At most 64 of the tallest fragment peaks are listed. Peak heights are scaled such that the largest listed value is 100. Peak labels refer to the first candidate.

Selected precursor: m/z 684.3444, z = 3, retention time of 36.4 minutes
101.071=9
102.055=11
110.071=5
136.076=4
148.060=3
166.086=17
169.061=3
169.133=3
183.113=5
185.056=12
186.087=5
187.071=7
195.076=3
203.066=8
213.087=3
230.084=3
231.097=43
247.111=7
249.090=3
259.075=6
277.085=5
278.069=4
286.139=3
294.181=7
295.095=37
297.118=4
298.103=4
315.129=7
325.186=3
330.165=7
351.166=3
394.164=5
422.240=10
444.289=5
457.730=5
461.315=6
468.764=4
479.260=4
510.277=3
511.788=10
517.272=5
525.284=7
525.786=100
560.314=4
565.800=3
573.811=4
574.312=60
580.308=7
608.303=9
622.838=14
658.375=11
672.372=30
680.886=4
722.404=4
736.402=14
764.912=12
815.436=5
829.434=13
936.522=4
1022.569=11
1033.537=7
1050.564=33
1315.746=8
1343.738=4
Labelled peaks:
101.071: imm(Q)
102.055: imm(E)
136.076: imm(Y)
148.060: y1
169.061: internal-GE-H2O
186.087: internal-QG
187.071: internal-GE
231.097: y2-CH4SO
247.111: internal-VM[Oxidation]
277.085: y2-H2O
286.139: internal-GEV
294.181: internal-PPV
295.095: y2
297.118: internal-QGE-H2O
315.129: internal-QGE
325.186: internal-PVQ
330.165: y3-CH4SO
394.164: y3
422.240: internal-PPVQ
461.315: b1
468.764: b5^2
479.260: internal-PPVQG
517.272: b6-NH3^2
525.786: b6^2
565.800: b7-NH3^2
574.312: b7^2
608.303: internal-PPVQGE
622.838: b8^2
672.372: b9^2
736.402: b10^2
764.912: b11^2
829.434: b12^2
936.522: b5
1022.569: a6
1033.537: b6-NH3
1050.564: b6
1315.746: a9
1343.738: b9
Candidate sequences:
1) [TMTpro]-RPQYSNPPVQGEVM[Oxidation]E, probability 0.99
Molecular formula: C82[13C]7H140N22[15N]2O29S
Error: -0.0 ppm
Explained intensity: 78%
Cleavages seen: 11 of 14
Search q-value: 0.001
Taxon: Homo sapiens
Residues the ladder does not order: P2-S5

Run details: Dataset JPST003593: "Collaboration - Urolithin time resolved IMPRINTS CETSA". The sample is from Homo sapiens. Time-resolved IMPRINTS-CETSA was used to profile changes in protein thermal stability and abundance in HEK293 cells treated with urolithin. Cells from three biological replicates treated with DMSO or urolithin for 30 min, 2 h, 6 h and 12 h were heated and multiplexed with TMT16 labels, and each multiplex was fractionated before LC-MS. Conditions of this sample: strain: HEK293; material: cells; fraction: 2. Digested with trypsin. MS2 spectra: HCD, acquired on Q Exactive.